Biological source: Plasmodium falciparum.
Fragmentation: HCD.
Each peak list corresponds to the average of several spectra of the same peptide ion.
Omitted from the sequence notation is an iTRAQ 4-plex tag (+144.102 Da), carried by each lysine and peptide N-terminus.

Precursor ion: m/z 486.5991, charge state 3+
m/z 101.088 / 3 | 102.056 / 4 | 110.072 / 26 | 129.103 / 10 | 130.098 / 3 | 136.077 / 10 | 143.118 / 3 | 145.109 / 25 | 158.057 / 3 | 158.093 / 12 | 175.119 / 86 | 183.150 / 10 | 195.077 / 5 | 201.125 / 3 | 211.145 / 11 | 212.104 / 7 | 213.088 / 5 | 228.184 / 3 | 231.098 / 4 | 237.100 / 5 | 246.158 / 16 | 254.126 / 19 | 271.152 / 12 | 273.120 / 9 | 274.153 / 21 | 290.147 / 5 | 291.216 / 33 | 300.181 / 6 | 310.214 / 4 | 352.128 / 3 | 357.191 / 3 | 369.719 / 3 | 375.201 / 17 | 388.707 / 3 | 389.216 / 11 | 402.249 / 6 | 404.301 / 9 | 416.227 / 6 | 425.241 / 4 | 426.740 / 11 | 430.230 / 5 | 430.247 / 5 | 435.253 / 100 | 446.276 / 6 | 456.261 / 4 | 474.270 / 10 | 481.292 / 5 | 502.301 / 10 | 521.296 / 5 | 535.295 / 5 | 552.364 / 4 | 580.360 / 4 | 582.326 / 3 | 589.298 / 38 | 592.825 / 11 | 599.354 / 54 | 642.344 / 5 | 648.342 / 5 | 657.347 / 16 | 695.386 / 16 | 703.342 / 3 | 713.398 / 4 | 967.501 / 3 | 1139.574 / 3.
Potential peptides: {"ETVDNRPLVDR": "high, 99%"}
Theoretical neutral mass: 1456.7756 Da
Annotation:
- immonium E, 102.056
- cleaved tag, 145.109
- y1-NH3, 158.093
- y1, 175.119
- int. PL-CO, 183.150
- int. TV, 201.125
- int. PL, 211.145
- a1, 246.158
- int. NR, 271.152
- y2-NH3, 273.120
- b1, 274.153
- y2, 290.147
- y5 2+, 300.181
- int. PLV, 310.214
- b2-H2O, 357.191
- y6-NH3 2+, 369.719
- b2, 375.201
- y3, 389.216
- int. PLVD, 425.241
- y7-NH3 2+, 426.740
- b6 2+, 430.230
- y7 2+, 435.253
- a3, 446.276
- b3-H2O, 456.261
- b3, 474.270
- int. NRPL, 481.292
- y4, 502.301
- b8 2+, 535.295
- y5-NH3, 582.326
- b4, 589.298
- y10 2+, 592.825
- y5, 599.354
- b10 2+, 642.344
- b5, 703.342
- y8-NH3, 967.501